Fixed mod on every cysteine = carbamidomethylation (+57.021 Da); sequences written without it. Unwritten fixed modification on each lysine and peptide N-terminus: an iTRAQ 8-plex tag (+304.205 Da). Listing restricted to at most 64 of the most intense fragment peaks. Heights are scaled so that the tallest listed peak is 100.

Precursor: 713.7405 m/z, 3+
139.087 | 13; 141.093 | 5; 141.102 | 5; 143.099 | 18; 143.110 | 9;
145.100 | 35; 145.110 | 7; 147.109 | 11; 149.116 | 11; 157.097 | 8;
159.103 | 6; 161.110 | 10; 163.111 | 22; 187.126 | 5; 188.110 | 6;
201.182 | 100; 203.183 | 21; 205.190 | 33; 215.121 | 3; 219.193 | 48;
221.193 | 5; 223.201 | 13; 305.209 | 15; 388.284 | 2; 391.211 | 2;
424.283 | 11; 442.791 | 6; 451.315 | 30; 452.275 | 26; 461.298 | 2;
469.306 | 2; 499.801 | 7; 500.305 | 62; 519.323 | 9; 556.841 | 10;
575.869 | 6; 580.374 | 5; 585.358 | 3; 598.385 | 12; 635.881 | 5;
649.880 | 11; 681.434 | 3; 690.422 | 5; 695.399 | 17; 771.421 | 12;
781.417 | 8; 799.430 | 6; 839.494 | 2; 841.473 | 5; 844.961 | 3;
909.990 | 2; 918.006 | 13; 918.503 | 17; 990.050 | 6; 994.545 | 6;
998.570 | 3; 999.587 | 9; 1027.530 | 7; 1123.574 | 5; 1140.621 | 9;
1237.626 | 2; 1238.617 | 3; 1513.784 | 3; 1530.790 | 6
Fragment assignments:
451.315 y1+ +K
598.385 y2+ +F
841.473 y4+ +EN
1027.530 y6+ +GE
1140.621 y7+ +L
452.275 b1+ +F
442.791 b2++ +K
500.305 b3++ +D
556.841 b4++ +L
585.358 b5++ +G
649.880 b6++ +E
771.421 b8++ +EN
844.961 b9++ +F
580.374 y2-H2O+
695.399 y3-NH3+
1123.574 y7-NH3+
1237.626 y8-H2O+
1238.617 y8-NH3+
424.283 a1+
305.209 cleaved tag
Best candidate: FKDLGEENFK
Match probability: 99%
Could also be: none found
PTMs: only the fixed ones | Molecular formula: C77[13C]21H155N22[15N]3O27 | Intensity explained: 33% | Backbone bonds with an ion: 8 of 9 | Protein match: Albumin (ALB, P02768) | Residues: 35-44 | Taxon: Homo sapiens | Order not shown by the fragments: E7-N8

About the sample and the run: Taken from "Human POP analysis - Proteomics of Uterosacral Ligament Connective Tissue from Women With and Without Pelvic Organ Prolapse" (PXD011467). Material from Homo sapiens was analysed. Recorded for this sample: material: uterosacral ligament connective tissue. The sample was digested using trypsin. The mass spectrometer used for acquisition was Q Exactive.